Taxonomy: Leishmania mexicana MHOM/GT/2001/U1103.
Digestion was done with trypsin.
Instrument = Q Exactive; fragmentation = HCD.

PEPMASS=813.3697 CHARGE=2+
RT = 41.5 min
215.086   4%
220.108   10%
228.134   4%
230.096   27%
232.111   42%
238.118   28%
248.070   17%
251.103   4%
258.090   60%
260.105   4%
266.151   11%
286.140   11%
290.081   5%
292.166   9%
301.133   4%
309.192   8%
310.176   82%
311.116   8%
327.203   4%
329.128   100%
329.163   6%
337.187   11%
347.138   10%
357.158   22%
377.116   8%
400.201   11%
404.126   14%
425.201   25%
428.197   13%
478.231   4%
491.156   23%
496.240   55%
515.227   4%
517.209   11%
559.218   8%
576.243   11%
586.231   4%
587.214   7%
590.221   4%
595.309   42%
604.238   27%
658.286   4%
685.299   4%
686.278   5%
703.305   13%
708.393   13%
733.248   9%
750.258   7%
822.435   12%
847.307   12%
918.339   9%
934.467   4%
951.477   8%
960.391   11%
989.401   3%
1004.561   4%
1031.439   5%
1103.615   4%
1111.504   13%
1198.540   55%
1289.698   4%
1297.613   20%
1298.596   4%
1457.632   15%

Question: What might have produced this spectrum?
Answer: APC[Carbamidomethyl]VSC[Carbamidomethyl]ENIVADYK
How sure: firm, 99%
Runners-up: nothing close

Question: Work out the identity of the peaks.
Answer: 310.176 y2, 425.201 y3, 496.240 y4, 595.309 y5, 708.393 y6, 822.435 y7, 951.477 y8, 1111.504 y9, 1198.540 y10, 1297.613 y11, 1457.632 y12, 329.128 b3, 428.197 b4, 515.227 b5, 918.339 b8, 1031.439 b9, 292.166 y2-H2O, 478.231 y4-H2O, 311.116 b3-H2O, 301.133 a3, 400.201 a4, 228.134 NI internal, 230.096 PC[Carbamidomethyl]-CO internal, 232.111 C[Carbamidomethyl]V-CO internal, 248.070 SC[Carbamidomethyl] internal, 258.090 PC[Carbamidomethyl] internal, 260.105 C[Carbamidomethyl]V internal, 286.140 VAD internal, 290.081 C[Carbamidomethyl]E internal, 327.203 NIV internal, 347.138 C[Carbamidomethyl]VS internal, 357.158 PC[Carbamidomethyl]V internal, 404.126 C[Carbamidomethyl]EN internal, 491.156 SC[Carbamidomethyl]EN internal, 517.209 C[Carbamidomethyl]ENI internal

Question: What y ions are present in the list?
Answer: y2, y3, y4, y5, y6, y7, y8, y9, y10, y11 and y12.